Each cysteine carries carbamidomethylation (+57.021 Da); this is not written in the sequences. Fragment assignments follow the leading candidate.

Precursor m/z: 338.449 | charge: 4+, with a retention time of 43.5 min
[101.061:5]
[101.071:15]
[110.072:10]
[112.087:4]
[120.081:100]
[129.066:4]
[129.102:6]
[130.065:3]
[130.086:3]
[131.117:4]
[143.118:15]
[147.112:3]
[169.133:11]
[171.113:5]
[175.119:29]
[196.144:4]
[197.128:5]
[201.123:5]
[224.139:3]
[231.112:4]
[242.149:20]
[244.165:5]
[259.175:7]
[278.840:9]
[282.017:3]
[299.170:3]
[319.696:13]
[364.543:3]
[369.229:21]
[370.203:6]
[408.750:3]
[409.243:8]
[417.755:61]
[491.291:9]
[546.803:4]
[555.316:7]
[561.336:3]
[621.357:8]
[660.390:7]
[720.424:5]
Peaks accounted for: 101.071 = a2; 110.072 = immonium H; 112.087 = immonium R-17; 120.081 = immonium F; 129.066 = b2; 143.118 = internal GL-28; 169.133 = internal PV-28; 171.113 = internal GL; 175.119 = y1; 197.128 = internal PV; 224.139 = b3-18; 242.149 = b3; 278.840 = y7^3; 299.170 = internal GLQ; 319.696 = y5^2; 369.229 = y6^2; 370.203 = b4; 409.243 = y7-17^2; 417.755 = y7^2; 491.291 = y8^2; 546.803 = y9-17^2; 555.316 = y9^2; 621.357 = y5-17; 660.390 = internal PVGRIH; 720.424 = y6-17
Rank 1: AGLQFPVGRIHR
Conf.: 99%
Modifications: none
Molecular formula: C61H99N21O14
Intensity explained: 86%
Precursor neutral mass: 1349.767 Da

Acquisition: The biological source of the sample is Homo sapiens. Sample conditions: material: ejaculated spermatozoa. Peptides were produced with trypsin as the protease. Frag. method: HCD.